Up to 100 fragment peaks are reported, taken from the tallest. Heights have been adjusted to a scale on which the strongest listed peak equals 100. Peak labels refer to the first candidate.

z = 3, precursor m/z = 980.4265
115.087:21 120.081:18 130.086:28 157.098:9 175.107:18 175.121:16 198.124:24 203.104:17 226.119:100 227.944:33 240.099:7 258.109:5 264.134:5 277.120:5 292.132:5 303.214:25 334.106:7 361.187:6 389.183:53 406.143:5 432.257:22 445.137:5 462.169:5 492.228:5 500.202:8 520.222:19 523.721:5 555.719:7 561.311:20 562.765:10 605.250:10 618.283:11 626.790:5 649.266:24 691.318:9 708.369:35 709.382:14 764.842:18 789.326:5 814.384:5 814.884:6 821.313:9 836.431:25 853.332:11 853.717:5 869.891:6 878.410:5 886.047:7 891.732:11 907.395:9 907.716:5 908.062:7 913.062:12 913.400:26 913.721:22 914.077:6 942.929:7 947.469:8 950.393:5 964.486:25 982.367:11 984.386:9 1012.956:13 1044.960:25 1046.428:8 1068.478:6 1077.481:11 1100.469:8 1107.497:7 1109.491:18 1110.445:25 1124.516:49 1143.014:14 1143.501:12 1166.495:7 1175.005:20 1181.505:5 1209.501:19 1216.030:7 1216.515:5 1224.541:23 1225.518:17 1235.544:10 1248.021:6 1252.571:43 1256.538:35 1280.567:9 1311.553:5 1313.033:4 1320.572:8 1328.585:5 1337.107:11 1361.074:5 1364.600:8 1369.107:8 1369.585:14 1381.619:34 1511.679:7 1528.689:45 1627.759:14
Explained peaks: y1 +R 175.121, y2 +K 303.214, y3 +E 432.257, y5 +FE 708.369, y6 +Q 836.431, y7 +Q 964.486, y8 +C(cam) 1124.516, y8^2 562.765, y9 +Q 1252.571, y9^2 626.790, y10 +E 1381.619, y10^2 691.318, y11 +F 1528.689, y11^2 764.842, y12 +V 1627.759, y12^2 814.384, y13^2 +Q 878.410, y14^2 +E 942.929, y16^2 +GM(ox) 1044.960, y17^2 +E 1109.491, y18^2 +M 1175.005, y19^2 +Y 1256.538, y20^2 +Q 1320.572, y21^2 +P 1369.107, y21^3 913.062, b2 +TT 203.104, y7-NH3 947.469, y8-NH3 1107.497, y9-NH3 1235.544, y9-NH3^2 618.283, y10-NH3 1364.600, y11-NH3 1511.679, y13-NH3^2 869.891, y16-CH4SO^2 1012.956, y17-CH4SO^2 1077.481, y17-H2O^2 1100.469, y18-NH3^2 1166.495, y19-CH4SO^2 1224.541, y19-NH3^2 1248.021, y20-H2O^2 1311.553, a2 175.107, int PQ-CO 198.124, int PQ 226.119, int EQ-H2O 240.099, int EQ 258.109, int QY-CO 264.134, int FE 277.120, int QY 292.132, int EGM(ox) 334.106, int PQY 389.183, int GM(ox)EQ 462.169, int PQYM 520.222, int PQYME 649.266, imm. F 120.081, y12^2 isotope 814.884, y21^3 isotope 913.400
Best candidate: TTPQYMEGM(ox)EQVFEQC(cam)QQFEEKR - 98%
PTMs: oxidation on M9 and carbamidomethylation on C16; Monoisotopic mass: 2938.2572 Da; Explained intensity: 68%; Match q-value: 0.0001; Organism: Mus musculus; Residues the ladder does not order: G8-M9, F19-E20

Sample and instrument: Species listed for the study: Mus musculus and Heterocephalus glaber. Experimental condition: extract: in-gel tryptic digest. The protease used was trypsin. Mass spectrometer: Orbitrap Exploris 480. Fragmentation method: HCD.